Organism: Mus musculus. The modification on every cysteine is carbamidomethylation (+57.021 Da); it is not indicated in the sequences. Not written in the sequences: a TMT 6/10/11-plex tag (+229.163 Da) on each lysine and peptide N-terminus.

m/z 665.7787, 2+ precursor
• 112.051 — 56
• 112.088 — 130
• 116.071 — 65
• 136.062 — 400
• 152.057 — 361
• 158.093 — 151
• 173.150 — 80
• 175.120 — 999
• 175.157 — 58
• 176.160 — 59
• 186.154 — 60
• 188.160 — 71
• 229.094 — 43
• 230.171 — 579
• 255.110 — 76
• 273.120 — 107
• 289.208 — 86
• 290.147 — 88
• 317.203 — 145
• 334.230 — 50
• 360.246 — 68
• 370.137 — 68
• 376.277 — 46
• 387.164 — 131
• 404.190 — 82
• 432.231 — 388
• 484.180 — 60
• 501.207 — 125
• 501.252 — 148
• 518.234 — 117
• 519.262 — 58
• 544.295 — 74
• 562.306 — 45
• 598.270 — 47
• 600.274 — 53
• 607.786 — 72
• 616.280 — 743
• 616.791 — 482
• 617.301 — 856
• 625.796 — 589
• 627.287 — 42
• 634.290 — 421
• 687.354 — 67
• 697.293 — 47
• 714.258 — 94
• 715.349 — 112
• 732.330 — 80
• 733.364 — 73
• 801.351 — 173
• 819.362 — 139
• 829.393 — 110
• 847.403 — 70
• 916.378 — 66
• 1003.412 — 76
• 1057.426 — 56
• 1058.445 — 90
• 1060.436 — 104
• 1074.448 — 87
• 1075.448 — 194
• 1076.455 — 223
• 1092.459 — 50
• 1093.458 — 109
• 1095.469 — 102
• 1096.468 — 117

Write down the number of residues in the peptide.
9 residues in total.

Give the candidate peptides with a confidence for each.
SDS[+79.9663]DVNNDR
Probability correct: 99%
Other candidates: -

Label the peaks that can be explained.
Imm-R-17 (112.088), y1-17 (158.093), y1 (175.120), internal NN (229.094), intact tag (230.171), y2-17 (273.120), a1 (289.208), y2 (290.147), b1 (317.203), y3-17 (387.164), y3 (404.190), b2 (432.231), y4-17 (501.207), b3-98 (501.252), y4 (518.234), y5-17 (600.274), b4-98 (616.280), precursor-98(2+) (616.791), y5 (617.301), b4 (714.258), b5-98 (715.349), y6 (732.330), y7-98 (801.351), b6-98 (829.393), y8-98 (916.378)

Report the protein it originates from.
Ubiquitin carboxyl-terminal hydrolase 47 (Usp47, Q8BY87), residues 945 to 953.

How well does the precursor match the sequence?
The expected m/z is 665.7773, making the error +2.1 ppm.

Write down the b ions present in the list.
b1, b2 and b4.